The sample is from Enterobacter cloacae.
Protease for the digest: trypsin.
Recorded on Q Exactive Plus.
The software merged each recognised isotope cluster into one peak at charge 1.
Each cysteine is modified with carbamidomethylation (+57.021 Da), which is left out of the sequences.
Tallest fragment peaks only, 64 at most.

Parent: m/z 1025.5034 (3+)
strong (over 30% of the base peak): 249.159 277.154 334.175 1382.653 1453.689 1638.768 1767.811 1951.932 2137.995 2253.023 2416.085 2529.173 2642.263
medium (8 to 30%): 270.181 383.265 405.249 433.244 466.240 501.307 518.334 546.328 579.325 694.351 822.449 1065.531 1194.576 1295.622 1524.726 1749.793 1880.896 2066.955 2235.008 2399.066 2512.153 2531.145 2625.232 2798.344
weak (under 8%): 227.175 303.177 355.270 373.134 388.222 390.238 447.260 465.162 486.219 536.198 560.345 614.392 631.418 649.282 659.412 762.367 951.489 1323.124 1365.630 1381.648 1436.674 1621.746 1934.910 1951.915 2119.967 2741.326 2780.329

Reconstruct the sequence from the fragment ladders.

Taking the precursor at m/z 1025.5034 with its charge of 3+, we get a neutral mass of 3073.488 Da.

y ions read from the C-terminal end; the starting point is water plus a proton (19.018):
y2 303.177: +284.159 = a gap, perhaps Q + R
y3 466.240: +163.063 = Y
y4 579.325: +113.085 = L/I
y5 694.351: +115.026 = D
y6 822.449: +128.098 = K
y7 951.489: +129.040 = E
y8 1065.531: +114.042 = N
y9 1194.576: +129.045 = E
y10 1295.622: +101.046 = T
y11 1382.653: +87.031 = S
y12 1453.689: +71.036 = A
y13 1524.726: +71.037 = A
y14 1638.768: +114.042 = N
y15 1767.811: +129.043 = E
y17 1951.932: +184.121 = a gap, perhaps A + L/I
y18 2066.955: +115.023 = D
y19 2137.995: +71.040 = A
y21 2416.085: +278.090 = a gap, perhaps D + Y, or F + M, or M + M(+15.99)
y22 2529.173: +113.088 = L/I
y23 2642.263: +113.090 = L/I
y24 2741.326: +99.063 = V
y25 2798.344: +57.018 = G
Final y -> MH+: 276.15 = a gap, perhaps L/I + Y

b ladder from the N-terminus, baseline proton = 1.007:
b2 277.154: +276.147 = a gap, perhaps L/I + Y
b3 334.175: +57.021 = G
b4 433.244: +99.069 = V
b5 546.328: +113.084 = L/I
b6 659.412: +113.084 = L/I

Together the steps give <276.147>GVLL<278.090>AD<184.121>ENAASTENEKDLY<284.159>, with each open stretch written as its mass. Mass does not tell L from I, so L stands for either.

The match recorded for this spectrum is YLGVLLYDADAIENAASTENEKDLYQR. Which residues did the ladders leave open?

276.147: YL, 276.147 by calculation
278.090: YD, 278.090 by calculation
184.121: AI, 184.121 by calculation
284.159: QR, 284.160 by calculation
Total: 3073.488 Da calculated, 3073.488 Da from the precursor.

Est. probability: 99%
Assignments:
303.18	y2
466.24	y3
579.33	y4
694.35	y5
822.45	y6
951.49	y7
1065.53	y8
1194.58	y9
1295.62	y10
1382.65	y11
1453.69	y12
1524.73	y13
1638.77	y14
1767.81	y15
1951.93	y17
2066.96	y18
2138.00	y19
2416.09	y21
2529.17	y22
2642.26	y23
2741.33	y24
2798.34	y25
277.15	b2
334.18	b3
433.24	b4
546.33	b5
659.41	b6
1365.63	y11-NH3
1436.67	y12-NH3
1621.75	y14-NH3
1749.79	y15-H2O
1934.91	y17-NH3
2399.07	y21-NH3
2512.15	y22-NH3
2625.23	y23-NH3
2780.33	y25-H2O
249.16	a2
405.25	a4
518.33	a5
631.42	a6
227.18	internal-LL
270.18	internal-LGV
373.13	internal-ENE
383.27	internal-LGVL
390.24	internal-LLY
465.16	internal-YDAD